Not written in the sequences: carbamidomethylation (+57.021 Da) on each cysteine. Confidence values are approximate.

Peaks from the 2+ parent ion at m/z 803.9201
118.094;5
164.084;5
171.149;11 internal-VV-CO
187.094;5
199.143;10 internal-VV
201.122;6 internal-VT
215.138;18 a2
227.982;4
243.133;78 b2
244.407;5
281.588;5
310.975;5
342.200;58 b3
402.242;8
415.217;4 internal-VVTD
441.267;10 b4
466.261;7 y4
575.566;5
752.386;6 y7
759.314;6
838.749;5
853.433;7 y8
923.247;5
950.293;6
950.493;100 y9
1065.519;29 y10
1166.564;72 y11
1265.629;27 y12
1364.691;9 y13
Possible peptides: {"LEVVTDPTTNAGYVK": 0.99}
Mods: none; Theoretical neutral mass: 1605.8250 Da; Precursor error: +0.4 ppm; Intensity explained: 87%; Source protein: Cadherin-17 (Cdh17, Q9R100); Protein positions: 499-513; Observed mass: 1605.826 Da

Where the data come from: Conditions of this sample: strain: C57BL/6J; material: feces; treatment: 20% casein protein diet. The sample was digested using trypsin. Acquisition details: instrument Q Exactive HF, fragmentation HCD.